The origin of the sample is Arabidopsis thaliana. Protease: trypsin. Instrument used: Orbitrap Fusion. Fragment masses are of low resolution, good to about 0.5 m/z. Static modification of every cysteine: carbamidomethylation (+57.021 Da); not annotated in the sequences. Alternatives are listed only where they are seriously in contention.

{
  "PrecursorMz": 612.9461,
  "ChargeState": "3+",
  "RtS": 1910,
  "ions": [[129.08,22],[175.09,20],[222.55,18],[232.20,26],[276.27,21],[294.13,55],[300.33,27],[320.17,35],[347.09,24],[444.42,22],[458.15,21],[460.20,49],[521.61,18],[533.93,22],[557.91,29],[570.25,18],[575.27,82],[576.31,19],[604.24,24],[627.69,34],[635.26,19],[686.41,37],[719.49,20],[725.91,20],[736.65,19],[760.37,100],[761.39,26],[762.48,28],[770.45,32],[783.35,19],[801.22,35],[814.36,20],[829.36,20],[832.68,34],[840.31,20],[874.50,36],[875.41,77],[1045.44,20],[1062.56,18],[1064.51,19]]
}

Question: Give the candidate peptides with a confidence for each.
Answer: AM[Oxidation]KDAIEGMNGQDLDGR
Estimated confidence: probable
Also possible: AMKDAIEGM[Oxidation]NGQDLDGR [outside chance]

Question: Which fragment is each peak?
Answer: y(7) 760.37 | y(5) 575.27 | y(4) 460.20 | y(8) 874.50 | y(7) iso1 761.39 | y(2) 232.20 | y(3) or b(3) 347.09 | y(10)-NH3 1045.44 | y(1) 175.09 | b(8)-H2O 814.36 | y(5) iso1 576.31 | y(10) 1062.56

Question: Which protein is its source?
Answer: Glycine-rich RNA-binding protein 7 (RBG7, Q03250), residues 61 to 77 (not unique: other genes encoding it, 4).

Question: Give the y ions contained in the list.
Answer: y1, y2, y4, y5, y7, y8 and y10.

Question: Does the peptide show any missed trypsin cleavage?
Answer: After K3; 1 in total.

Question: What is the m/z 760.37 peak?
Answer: The peak at m/z 760.37 is assigned to y(7), which represents the last 7 residues (GQDLDGR), charge 1+.